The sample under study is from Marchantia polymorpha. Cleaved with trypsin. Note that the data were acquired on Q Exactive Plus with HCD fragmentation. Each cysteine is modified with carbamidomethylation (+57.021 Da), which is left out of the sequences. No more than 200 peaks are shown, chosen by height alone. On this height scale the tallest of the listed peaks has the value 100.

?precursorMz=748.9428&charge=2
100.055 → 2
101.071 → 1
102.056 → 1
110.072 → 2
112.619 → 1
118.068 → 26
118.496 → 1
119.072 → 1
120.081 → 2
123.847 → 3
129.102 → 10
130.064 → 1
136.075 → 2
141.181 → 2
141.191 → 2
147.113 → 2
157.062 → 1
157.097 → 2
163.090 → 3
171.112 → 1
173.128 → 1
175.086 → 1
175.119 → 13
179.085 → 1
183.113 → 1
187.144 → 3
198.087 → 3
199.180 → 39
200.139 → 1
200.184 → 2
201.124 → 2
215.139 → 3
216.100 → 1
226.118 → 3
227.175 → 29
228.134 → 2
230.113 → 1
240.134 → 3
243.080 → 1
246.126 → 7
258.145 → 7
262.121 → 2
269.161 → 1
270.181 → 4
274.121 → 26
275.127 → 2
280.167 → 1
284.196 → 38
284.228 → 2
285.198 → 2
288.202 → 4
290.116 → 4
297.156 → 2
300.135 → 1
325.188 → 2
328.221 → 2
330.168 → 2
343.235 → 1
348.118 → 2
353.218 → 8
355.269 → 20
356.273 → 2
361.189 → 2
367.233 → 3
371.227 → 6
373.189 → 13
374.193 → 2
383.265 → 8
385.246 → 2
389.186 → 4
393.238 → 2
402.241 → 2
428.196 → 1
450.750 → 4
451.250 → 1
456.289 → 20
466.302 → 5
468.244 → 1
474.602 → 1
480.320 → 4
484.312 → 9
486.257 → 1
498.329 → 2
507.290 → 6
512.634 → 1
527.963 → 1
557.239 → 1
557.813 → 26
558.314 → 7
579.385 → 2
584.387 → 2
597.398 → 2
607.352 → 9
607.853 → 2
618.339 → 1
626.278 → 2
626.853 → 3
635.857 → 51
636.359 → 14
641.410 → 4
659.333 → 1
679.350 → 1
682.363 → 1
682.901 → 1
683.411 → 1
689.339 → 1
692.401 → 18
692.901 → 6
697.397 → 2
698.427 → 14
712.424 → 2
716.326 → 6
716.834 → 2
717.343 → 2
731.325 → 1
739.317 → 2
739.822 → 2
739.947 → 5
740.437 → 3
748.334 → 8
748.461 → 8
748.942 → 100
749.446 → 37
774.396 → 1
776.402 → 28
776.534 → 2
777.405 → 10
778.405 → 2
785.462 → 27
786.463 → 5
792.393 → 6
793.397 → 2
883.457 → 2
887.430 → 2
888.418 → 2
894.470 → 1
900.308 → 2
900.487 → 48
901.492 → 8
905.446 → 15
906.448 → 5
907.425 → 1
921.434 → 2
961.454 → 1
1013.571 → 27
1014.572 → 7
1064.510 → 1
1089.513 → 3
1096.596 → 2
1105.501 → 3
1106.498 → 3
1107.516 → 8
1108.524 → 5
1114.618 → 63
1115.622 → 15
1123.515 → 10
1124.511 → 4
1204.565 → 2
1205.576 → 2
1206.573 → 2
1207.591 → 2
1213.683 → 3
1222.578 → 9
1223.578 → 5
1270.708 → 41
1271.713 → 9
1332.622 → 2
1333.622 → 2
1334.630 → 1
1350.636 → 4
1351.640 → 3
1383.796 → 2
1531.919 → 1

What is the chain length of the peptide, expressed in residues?
Peptide length = 15 residues.

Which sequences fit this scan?
IIGVTIDSGGKPALR
ID confidence: 0.99

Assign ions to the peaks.
* 175.119 = y1
* 288.202 = y2
* 456.289 = y4
* 584.387 = y5
* 641.410 = y6
* 698.427 = y7
* 785.462 = y8
* 393.238 = y8 2+
* 900.487 = y9
* 450.750 = y9 2+
* 1013.571 = y10
* 507.290 = y10 2+
* 1114.618 = y11
* 557.813 = y11 2+
* 1213.683 = y12
* 607.352 = y12 2+
* 1270.708 = y13
* 635.857 = y13 2+
* 1383.796 = y14
* 692.401 = y14 2+
* 227.175 = b2
* 284.196 = b3
* 383.265 = b4
* 484.312 = b5
* 597.398 = b6
* 712.424 = b7
* 883.457 = y9-NH3
* 626.853 = y13-H2O 2+
* 466.302 = b5-H2O
* 579.385 = b6-H2O
* 199.180 = a2
* 355.269 = a4
* 740.437 = prec-NH3 2+
* 748.942 = prec 2+
* 129.102 = internal GV-CO
* 157.097 = internal GV
* 171.112 = internal IG
* 173.128 = internal VT-CO
* 183.113 = internal VT-H2O
* 187.144 = internal TI-CO
* 201.124 = internal VT
* 215.139 = internal TI
* 240.134 = internal GVT-H2O
* 258.145 = internal GVT
* 270.181 = internal IGV
* 330.168 = internal TID
* 371.227 = internal IGVT
* 200.184 = a2 M+1
* 285.198 = b3 M+1
* 356.273 = a4 M+1
* 451.250 = y9 2+ M+1
* 558.314 = y11 2+ M+1
* 607.853 = y12 2+ M+1
* 636.359 = y13 2+ M+1
* 692.901 = y14 2+ M+1
* 749.446 = prec 2+ M+1
* 786.463 = y8 M+1
* 901.492 = y9 M+1
* 1014.572 = y10 M+1
* 1115.622 = y11 M+1
* 1271.713 = y13 M+1

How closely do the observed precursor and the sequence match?
The error is -0.8 ppm relative to the theoretical m/z of 748.9434.

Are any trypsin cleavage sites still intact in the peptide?
Count: 0.

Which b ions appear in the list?
b2, b3, b4, b5, b6 and b7.

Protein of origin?
Glycine cleavage system P protein (AXG93_1062s1130, A0A176W5Y8), residues 372 to 386.